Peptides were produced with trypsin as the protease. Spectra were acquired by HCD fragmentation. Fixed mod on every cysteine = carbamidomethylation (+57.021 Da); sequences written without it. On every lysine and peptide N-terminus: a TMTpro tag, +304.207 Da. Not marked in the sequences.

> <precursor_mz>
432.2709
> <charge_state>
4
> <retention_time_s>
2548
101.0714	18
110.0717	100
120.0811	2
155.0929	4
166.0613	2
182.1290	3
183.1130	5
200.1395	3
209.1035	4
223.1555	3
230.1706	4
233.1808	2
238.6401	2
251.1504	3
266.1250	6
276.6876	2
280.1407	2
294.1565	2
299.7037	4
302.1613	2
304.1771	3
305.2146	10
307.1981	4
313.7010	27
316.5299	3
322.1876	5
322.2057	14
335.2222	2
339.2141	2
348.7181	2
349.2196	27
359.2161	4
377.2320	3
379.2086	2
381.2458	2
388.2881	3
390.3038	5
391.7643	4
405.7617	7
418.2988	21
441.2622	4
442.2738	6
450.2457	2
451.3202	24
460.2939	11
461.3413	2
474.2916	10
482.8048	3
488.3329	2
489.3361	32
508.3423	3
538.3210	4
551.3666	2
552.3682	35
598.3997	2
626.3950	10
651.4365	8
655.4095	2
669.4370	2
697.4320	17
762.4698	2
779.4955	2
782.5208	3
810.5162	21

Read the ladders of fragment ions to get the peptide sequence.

Since the precursor at m/z 432.2709 has charge 4+, its neutral mass is 1725.054 Da.

Series: y; read from: C-terminus; start: water plus a proton (19.018):
y1 451.3202: +432.3024 = K(+304.21)
y2 552.3682: +101.0480 = T
y3 651.4365: +99.0683 = V
y4 779.4955: +128.0590 = Q
From the end of the y ladder to the whole peptide (MH+): 946.57 = an unread stretch

b series, read from the N-terminus, beginning at a proton (1.007):
b1 418.2988: +417.2915 = L/I with the terminal +304.21
b2 489.3361: +71.0373 = A
b3 626.3950: +137.0589 = H
b4 697.4320: +71.0370 = A
b5 810.5162: +113.0842 = L/I

Joining the ladders at b 810.5162 and y 779.4955: 137.06 = H

Result: LAHAIHQVTK, 1725.055 Da (calculated). The masses do not tell L from I, so that choice is not read from the ladders.

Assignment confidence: almost certain, 99%
Assignments: {"110.0717": "imm(H)", "552.3682": "y2", "489.3361": "b2", "313.7010": "b3(2+)", "349.2196": "b4(2+)", "451.3202": "y1", "418.2988": "b1", "810.5162": "b5", "101.0714": "imm(Q)", "697.4320": "b4", "474.2916": "b6(2+)", "626.3950": "b3", "305.2146": "cleaved tag", "651.4365": "y3", "405.7617": "b5(2+)", "266.1250": "int. HQ", "390.3038": "a1", "322.1876": "int. HAI", "538.3210": "b7(2+)", "359.2161": "b7(3+)", "209.1035": "int. AH", "251.1504": "int. IH", "316.5299": "b6(3+)", "782.5208": "a5", "223.1555": "int. IH-CO", "461.3413": "a2", "669.4370": "a4", "762.4698": "y4-NH3", "598.3997": "a3", "450.2457": "int. AIHQ", "779.4955": "y4", "280.1407": "int. AHA", "381.2458": "y4-H2O(2+)", "276.6876": "y2(2+)", "379.2086": "int. IHQ"}